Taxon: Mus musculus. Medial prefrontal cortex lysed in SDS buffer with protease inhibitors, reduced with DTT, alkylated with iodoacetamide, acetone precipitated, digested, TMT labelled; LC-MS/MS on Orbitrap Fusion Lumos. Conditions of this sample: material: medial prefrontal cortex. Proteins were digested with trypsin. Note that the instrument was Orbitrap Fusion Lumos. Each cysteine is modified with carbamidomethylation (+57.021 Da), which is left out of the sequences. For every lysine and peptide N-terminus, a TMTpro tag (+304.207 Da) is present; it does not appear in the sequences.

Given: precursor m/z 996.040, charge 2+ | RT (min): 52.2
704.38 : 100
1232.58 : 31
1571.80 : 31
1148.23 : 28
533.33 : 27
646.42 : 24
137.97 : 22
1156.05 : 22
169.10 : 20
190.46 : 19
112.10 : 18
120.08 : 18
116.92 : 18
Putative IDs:
1. DLLLGPCVDLPMTSR (prob. 90%)
Chemical formula: C80[13C]7H148N20[15N]2O26S2
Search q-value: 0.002
Organism: Mus musculus
Observed mass: 1990.065 Da
Fragment annotation:
- y6, 704.38
- y11, 1232.58
- y14, 1571.80
- b2, 533.33
- b3, 646.42